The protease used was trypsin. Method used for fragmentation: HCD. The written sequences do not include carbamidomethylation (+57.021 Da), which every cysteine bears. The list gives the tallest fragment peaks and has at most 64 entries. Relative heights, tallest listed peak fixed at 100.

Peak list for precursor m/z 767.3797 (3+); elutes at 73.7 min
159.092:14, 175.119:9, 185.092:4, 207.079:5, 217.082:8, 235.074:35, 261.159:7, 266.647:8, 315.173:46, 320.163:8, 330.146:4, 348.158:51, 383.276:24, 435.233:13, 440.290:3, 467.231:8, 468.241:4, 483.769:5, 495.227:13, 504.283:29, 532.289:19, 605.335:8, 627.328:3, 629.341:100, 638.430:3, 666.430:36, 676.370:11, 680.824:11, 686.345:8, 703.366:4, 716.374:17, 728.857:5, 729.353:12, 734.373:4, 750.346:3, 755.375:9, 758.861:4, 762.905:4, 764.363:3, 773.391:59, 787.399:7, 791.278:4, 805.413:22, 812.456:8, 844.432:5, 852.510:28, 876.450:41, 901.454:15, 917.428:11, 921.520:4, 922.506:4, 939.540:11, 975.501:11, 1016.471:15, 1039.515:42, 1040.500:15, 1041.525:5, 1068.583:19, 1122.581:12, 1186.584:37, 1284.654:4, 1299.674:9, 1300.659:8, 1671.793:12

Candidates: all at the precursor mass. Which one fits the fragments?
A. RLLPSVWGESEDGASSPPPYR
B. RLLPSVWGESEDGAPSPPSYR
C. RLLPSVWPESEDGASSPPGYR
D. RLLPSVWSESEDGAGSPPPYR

D, i.e. RLLPSVWSESEDGAGSPPPYR.

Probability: 99%
Peaks accounted for:
  159.092 W immonium
  175.119 y1
  185.092 internal PS
  217.082 internal SE
  266.647 y4(2+)
  315.173 y5(2+)
  383.276 b3
  435.233 y3
  532.289 y4
  629.341 y5
  638.430 a6
  666.430 b6
  716.374 y6
  728.857 b13(2+)
  755.375 y7-18
  773.391 y7
  844.432 y8
  852.510 b7
  901.454 y9
  921.520 b8-18
  922.506 b8-17
  939.540 b8
  1016.471 y10
  1068.583 b9
  1284.654 b11
  1671.793 b16